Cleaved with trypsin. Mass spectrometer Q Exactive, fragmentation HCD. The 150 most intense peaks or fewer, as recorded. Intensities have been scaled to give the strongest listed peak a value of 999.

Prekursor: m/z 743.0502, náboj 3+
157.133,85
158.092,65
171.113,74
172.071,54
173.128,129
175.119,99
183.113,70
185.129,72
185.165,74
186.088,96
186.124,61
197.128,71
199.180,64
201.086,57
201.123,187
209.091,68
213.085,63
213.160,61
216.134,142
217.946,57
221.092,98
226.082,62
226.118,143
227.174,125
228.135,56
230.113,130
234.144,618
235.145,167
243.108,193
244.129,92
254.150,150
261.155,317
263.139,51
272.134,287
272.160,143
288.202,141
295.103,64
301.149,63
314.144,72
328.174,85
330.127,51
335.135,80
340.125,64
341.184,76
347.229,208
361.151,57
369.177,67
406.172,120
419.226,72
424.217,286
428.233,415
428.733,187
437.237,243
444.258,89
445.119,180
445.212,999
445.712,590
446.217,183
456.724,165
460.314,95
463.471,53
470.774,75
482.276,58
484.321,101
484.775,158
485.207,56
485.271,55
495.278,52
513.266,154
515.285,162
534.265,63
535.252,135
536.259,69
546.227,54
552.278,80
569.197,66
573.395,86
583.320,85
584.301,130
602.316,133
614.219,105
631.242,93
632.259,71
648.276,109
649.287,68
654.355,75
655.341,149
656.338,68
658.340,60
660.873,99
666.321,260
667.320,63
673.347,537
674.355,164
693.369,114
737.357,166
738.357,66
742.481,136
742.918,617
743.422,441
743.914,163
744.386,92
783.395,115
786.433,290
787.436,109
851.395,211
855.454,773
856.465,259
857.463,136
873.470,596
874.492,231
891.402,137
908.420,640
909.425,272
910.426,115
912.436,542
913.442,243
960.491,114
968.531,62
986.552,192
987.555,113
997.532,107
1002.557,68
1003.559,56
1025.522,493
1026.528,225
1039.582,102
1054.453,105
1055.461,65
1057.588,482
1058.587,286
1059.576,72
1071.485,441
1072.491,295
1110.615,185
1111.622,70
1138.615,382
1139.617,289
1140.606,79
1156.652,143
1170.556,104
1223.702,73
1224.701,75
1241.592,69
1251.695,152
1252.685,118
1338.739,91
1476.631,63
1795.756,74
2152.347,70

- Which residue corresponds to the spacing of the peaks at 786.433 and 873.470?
  Here the gap is 87.037, a match for serine (S) with its residue mass of 87.032.

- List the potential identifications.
  KGDTLSAISLAVYGNANQYNK
Certainty: very high

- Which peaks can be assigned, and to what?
  internal AI-CO: 157.133
internal NA-CO: 158.092
internal AV: 171.113
internal GN: 172.071
internal LS-CO: 173.128
internal LS-H2O: 183.113
internal AI: 185.129
internal NA: 186.088
b2: 186.124
internal LS: 201.123
internal YG: 221.092
internal VY-CO: 235.145
internal NQ: 243.108
y2-NH3: 244.129
internal LSA-H2O: 254.150
y2: 261.155
internal VY: 263.139
internal LSA: 272.160
b3: 301.149
internal ANQ: 314.144
b7-H2O++: 328.174
internal YGN: 335.135
y6++: 369.177
internal NQY: 406.172
y3: 424.217
b9-H2O++: 428.233
b9-H2O++ 13C: 428.733
b9++: 437.237
b10-H2O++: 484.775
b5: 515.285
y4-H2O: 534.265
y4-NH3: 535.252
y4-NH3 13C: 536.259
y4: 552.278
b6-H2O: 584.301
b6: 602.316
y5-NH3: 649.287
b7-H2O: 655.341
b7-H2O 13C: 656.338
y5: 666.321
y5 13C: 667.320
b7: 673.347
b7 13C: 674.355
y6: 737.357
y6 13C: 738.357
b8: 786.433
b8 13C: 787.436
y7: 851.395
b9-H2O: 855.454
b9-H2O 13C: 856.465
b9-H2O 13C2: 857.463
b9: 873.470
y8-NH3: 891.402
y8: 908.420
y8 13C: 909.425
y8 13C2: 910.426
b10-H2O: 968.531
b10: 986.552
b10 13C: 987.555
b11-H2O: 1039.582
y9-NH3: 1054.453
y9-NH3 13C: 1055.461
b11: 1057.588
b11 13C: 1058.587
y9: 1071.485
y9 13C: 1072.491
b12: 1156.652
y10: 1170.556
y11: 1241.592

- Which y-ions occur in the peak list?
  y2, y3, y4, y5, y6, y7, y8, y9, y10 and y11.